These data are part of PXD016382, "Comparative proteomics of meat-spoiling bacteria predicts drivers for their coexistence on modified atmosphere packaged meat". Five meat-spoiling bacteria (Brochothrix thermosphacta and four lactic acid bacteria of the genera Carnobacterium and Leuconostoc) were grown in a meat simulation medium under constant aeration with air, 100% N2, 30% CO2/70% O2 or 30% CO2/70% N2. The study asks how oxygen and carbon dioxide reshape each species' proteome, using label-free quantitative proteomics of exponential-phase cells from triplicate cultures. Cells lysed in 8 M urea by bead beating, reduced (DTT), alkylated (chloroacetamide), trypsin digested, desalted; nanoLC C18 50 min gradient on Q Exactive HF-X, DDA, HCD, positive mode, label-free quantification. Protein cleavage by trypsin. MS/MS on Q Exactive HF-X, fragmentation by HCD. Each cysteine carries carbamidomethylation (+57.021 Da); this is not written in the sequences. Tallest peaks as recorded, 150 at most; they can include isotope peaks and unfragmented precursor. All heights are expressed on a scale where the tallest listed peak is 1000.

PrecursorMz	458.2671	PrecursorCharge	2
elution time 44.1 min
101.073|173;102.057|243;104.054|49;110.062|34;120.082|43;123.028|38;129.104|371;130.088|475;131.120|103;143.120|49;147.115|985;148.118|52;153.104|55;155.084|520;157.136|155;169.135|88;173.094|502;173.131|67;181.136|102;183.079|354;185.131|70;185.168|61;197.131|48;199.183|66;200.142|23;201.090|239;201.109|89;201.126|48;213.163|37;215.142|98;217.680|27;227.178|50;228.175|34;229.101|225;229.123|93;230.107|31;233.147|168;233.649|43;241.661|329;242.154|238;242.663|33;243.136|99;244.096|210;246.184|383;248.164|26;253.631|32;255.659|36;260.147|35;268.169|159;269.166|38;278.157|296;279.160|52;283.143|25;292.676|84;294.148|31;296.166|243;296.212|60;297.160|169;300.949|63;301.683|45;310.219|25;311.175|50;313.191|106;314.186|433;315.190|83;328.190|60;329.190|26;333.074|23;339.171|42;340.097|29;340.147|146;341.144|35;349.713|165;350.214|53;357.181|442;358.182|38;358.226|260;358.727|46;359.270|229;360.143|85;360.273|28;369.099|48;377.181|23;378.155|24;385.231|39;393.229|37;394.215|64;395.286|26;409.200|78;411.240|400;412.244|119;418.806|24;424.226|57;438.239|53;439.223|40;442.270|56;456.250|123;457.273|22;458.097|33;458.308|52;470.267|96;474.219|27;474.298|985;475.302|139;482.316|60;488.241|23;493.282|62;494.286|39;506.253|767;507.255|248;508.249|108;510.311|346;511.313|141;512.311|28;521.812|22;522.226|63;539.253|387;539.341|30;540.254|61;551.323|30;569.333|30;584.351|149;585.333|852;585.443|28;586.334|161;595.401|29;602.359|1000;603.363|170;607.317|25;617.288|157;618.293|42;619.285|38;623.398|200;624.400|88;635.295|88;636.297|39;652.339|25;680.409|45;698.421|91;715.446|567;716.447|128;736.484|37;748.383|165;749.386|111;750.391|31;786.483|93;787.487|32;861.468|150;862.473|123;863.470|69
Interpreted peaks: 147.115 [y1], 246.184 [y2], 359.270 [y3], 474.298 [y4], 602.359 [y5], 301.683 [y5(2+)], 715.446 [y6], 358.226 [y6(2+)], 786.483 [y7], 201.090 [b2], 129.104 [y1-H2O], 130.088 [y1-NH3], 228.175 [y2-H2O], 584.351 [y5-H2O], 585.333 [y5-NH3], 292.676 [y5-H2O(2+)], 698.421 [y6-NH3], 349.713 [y6-NH3(2+)], 385.231 [y7-NH3(2+)], 183.079 [b2-H2O], 296.166 [b3-H2O], 424.226 [b4-H2O], 539.253 [b5-H2O], 652.339 [b6-H2O], 102.057 [a1], 173.094 [a2], 157.136 [internal-AL-CO], 185.131 [internal-AL], 185.168 [internal-LV-CO], 201.126 [internal-DL-CO], 213.163 [internal-LV], 229.123 [internal-DL], 242.154 [internal-LQ], 244.096 [internal-QD], 313.191 [internal-ALQ], 328.190 [internal-DLV], 357.181 [internal-LQD], 456.250 [internal-QDLV], 470.267 [internal-LQDL], 101.073 [imm(Q)], 148.118 [y1 M+1], 350.214 [y6-NH3(2+) M+1], 358.182 [internal-LQD M+1], 358.727 [y6(2+) M+1], 360.273 [y3 M+1], 475.302 [y4 M+1], 540.254 [b5-H2O M+1], 586.334 [y5-NH3 M+1], 603.363 [y5 M+1], 716.447 [y6 M+1], 787.487 [y7 M+1]
Possible peptides:
#1 EALQDLVK - confident
Modified residues: none
Elemental formula: C40H70N10O14
Calculated mass: 914.5073 Da
Precursor mass error: +13.5 ppm
Intensity explained: 56%
Cleavages seen: 7 of 7
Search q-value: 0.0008
Observed mass: 914.520 Da
Apparently also in the isolation window: KANPVILEPMMK (3+, m/z 457.60): 200.142 [b2], 278.157 [y2], 314.186 [b3], 409.200 [y3], 411.240 [b4], 506.253 [y4], 510.311 [b5], 623.398 [b6], 635.295 [y5], 736.484 [b7], 748.383 [y6], 861.468 [y7]